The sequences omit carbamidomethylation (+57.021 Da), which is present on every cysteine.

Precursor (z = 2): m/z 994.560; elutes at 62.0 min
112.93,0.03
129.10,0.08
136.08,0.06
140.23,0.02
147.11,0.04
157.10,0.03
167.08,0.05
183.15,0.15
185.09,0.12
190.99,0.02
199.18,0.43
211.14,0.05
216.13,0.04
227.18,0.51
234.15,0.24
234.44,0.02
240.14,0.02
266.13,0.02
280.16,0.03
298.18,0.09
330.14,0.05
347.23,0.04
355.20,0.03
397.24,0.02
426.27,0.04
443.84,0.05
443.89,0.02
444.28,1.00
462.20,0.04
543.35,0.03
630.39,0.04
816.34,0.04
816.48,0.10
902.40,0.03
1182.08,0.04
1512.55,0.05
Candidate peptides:
1) ILLPSYNNTGVSVSVPLSK	0.90
PTMs: none | Formula: C90H150N22O28 | Theoretical neutral mass: 1987.0990 Da | Neutral mass: 1987.105 Da | Order not fixed by the main ion series: L3-V11, S12-V13
Peak annotations: [(444.28, "y4"), (227.18, "b2"), (199.18, "a2"), (234.15, "y2"), (183.15, "int LP-CO"), (185.09, "int PS"), (816.48, "y8"), (298.18, "int LPS"), (129.10, "y1-H2O"), (136.08, "imm(Y)"), (330.14, "int NNT"), (211.14, "int LP"), (167.08, "int PS-H2O"), (147.11, "y1"), (347.23, "y3"), (630.39, "y6"), (462.20, "int PSYN"), (426.27, "y4-H2O"), (216.13, "y2-H2O"), (543.35, "y5"), (157.10, "int GV")]

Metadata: Sample details: material: cell pellet. The peptides result from digestion with trypsin. The peptides were measured on Q Exactive.